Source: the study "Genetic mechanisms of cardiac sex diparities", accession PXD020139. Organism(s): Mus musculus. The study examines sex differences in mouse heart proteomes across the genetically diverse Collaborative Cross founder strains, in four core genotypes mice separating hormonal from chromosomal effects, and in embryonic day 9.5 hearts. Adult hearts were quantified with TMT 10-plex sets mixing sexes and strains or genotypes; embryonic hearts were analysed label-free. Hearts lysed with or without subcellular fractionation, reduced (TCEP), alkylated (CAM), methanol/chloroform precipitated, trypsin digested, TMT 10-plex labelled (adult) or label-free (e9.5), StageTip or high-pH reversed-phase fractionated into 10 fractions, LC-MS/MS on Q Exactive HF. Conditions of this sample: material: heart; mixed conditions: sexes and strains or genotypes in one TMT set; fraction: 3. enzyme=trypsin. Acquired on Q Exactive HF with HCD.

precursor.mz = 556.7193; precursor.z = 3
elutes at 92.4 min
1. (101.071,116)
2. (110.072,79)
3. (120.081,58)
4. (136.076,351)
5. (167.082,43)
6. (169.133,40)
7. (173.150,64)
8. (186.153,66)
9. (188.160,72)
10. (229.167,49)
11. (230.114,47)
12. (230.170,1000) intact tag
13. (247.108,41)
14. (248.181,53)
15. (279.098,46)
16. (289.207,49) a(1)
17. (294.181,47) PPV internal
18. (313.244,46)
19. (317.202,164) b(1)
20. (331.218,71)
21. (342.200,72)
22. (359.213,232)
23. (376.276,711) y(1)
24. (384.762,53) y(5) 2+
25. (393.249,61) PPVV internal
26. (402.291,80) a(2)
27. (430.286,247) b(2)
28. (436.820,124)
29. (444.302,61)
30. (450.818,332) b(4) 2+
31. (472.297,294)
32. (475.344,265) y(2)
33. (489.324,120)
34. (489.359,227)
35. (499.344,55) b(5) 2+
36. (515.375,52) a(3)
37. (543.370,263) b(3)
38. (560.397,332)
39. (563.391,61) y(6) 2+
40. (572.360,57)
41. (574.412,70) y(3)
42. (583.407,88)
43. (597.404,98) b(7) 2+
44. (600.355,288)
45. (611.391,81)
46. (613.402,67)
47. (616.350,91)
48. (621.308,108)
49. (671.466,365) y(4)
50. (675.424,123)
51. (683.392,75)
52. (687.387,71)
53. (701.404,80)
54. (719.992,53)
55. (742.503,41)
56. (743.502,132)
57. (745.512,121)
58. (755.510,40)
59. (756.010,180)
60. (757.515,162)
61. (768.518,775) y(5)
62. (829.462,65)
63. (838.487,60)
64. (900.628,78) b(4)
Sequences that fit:
* (+229.16)-SLLK(+229.16)PPVVK(+229.16) - almost certain
Modified residues: a TMT 6/10/11-plex tag on the N-terminus, a TMT 6/10/11-plex tag on K4 and a TMT 6/10/11-plex tag on K9 | Formula: C71[13C]12H145N14[15N]3O17 | Calculated mass: 1667.1318 Da | Precursor error: +2.6 ppm | Matched intensity: 51% | Cleavages seen: 8 of 8 | Source protein: Myosin-binding protein C, cardiac-type (Mybpc3, O70468) | Organism: Mus musculus | Termini: one end was not made by the enzyme | Order not shown by the fragments: none